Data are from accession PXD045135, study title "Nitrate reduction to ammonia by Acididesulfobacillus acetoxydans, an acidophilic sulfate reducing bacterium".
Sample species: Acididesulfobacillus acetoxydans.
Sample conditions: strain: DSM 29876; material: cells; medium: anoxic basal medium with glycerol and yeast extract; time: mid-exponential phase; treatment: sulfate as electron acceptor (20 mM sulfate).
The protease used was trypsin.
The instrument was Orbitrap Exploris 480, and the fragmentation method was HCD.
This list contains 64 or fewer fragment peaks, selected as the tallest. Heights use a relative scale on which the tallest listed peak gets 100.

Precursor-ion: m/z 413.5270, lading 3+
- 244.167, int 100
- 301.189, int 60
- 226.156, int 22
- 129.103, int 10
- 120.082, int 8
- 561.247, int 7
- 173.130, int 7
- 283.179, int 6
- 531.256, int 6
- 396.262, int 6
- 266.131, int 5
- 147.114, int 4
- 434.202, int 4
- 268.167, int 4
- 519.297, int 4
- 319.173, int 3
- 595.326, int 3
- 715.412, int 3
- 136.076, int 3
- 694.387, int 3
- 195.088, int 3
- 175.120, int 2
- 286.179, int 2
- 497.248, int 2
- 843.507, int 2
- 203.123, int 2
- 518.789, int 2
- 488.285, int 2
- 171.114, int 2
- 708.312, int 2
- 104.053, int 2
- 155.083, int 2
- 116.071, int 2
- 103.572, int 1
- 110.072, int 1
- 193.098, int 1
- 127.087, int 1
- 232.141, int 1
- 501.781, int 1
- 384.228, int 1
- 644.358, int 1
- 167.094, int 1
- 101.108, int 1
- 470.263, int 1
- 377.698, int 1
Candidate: M(+15.99)RAGEFPDGSR (0.90)
Mods: oxidation on M1 | Elemental formula: C50H79N17O18S | Calculated monoisotopic mass: 1237.5510 Da | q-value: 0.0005 | Taxon: Acididesulfobacillus acetoxydans | Observed mass: 1237.559 Da | Order not shown by the fragments: M1-E5, G9-S10
Annotation: {"immonium M": 104.053, "immonium F": 120.082, "y1": 175.120, "y5^2+": 266.131, "y3": 319.173, "y4": 434.202, "b5-CH4SO": 497.248, "y5": 531.256, "b5": 561.247, "b6": 708.312}